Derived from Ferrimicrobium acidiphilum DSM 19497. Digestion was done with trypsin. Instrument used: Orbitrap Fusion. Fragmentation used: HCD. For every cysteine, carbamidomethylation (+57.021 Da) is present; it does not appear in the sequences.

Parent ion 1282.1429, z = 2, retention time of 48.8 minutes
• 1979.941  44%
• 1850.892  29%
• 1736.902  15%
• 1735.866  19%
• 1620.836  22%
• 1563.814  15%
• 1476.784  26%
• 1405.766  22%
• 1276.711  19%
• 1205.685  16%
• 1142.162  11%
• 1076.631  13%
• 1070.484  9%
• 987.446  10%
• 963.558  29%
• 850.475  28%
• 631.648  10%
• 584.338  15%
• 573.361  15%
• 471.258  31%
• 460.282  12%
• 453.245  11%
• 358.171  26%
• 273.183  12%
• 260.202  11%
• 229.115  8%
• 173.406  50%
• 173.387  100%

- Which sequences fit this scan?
  TAGQIIEDDGSAEAEIINYLAQ(+0.98)IK
Est. probability: 0.95

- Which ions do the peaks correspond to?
  358.171: b4, 453.245: b5-18, 460.282: y4, 471.258: b5, 573.361: y5, 584.338: b6, 850.475: y7, 963.558: y8, 1070.484: b11-17, 1076.631: y9, 1205.685: y10, 1276.711: y11, 1405.766: y12, 1476.784: y13, 1563.814: y14, 1620.836: y15, 1735.866: y16, 1850.892: y17, 1979.941: y18

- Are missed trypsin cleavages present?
  No missed sites.